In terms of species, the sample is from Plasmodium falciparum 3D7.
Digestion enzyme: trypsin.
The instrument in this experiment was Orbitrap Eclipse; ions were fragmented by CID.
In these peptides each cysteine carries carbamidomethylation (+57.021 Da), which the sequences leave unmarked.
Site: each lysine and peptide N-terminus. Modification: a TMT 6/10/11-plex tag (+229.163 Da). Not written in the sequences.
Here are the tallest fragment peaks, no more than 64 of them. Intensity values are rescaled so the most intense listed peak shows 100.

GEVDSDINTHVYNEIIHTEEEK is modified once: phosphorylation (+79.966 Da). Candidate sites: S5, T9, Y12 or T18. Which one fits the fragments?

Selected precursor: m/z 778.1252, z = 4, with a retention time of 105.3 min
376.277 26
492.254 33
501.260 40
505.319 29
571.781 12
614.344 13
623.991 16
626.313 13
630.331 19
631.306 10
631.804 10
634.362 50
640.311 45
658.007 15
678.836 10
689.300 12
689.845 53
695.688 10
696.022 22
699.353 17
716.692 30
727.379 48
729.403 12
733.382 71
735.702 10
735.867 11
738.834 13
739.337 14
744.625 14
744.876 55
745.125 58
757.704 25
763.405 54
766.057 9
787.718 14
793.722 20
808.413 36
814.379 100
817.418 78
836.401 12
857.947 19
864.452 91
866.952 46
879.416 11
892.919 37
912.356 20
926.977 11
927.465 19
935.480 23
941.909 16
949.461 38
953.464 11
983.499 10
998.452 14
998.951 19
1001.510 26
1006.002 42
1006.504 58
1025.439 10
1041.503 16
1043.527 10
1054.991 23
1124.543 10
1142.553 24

The site is S5: GEVDS[Phospho]DINTHVYNEIIHTEEEK. The evidence from y16+++ at 733.382, b6 at 912.356 and b7 at 1025.439 fits S5 and not T9. The assignment to S5 agrees with y16+++ at 733.382, y11++ at 817.418 and y12++ at 866.952, while the assignment to Y12 does not. y16+++ at 733.382, y11++ at 817.418 and y5 at 864.452 can be matched with the modification on S5, but not with it on T18.

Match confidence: confident
Fragment assignments: 376.277 is y1; 492.254 is y6-H2O++; 501.260 is y6++; 505.319 is y2; 614.344 is y8++; 623.991 is y13+++; 630.331 is b4; 634.362 is y3; 640.311 is b10-H3PO4++; 689.300 is b10++; 689.845 is b11-H3PO4++; 695.688 is y15+++; 696.022 is y15+++ isotope; 699.353 is b5-H3PO4; 727.379 is y10-NH3++; 733.382 is y16+++; 738.834 is b11++; 739.337 is b11++ isotope; 763.405 is y4; 808.413 is y11-H2O++; 814.379 is b6-H3PO4; 817.418 is y11++; 857.947 is y12-H2O++; 864.452 is y5; 866.952 is y12++; 892.919 is b14-H3PO4++; 912.356 is b6; 926.977 is y13-NH3++; 927.465 is b7-H3PO4; 935.480 is y13++; 941.909 is b14++; 949.461 is b15-H3PO4++; 983.499 is y6-H2O; 998.452 is b15++; 998.951 is b15++ isotope; 1001.510 is y6; 1006.002 is b16-H3PO4++; 1006.504 is b16-H3PO4++ isotope; 1025.439 is b7; 1041.503 is b8-H3PO4; 1054.991 is b16++; 1142.553 is b9-H3PO4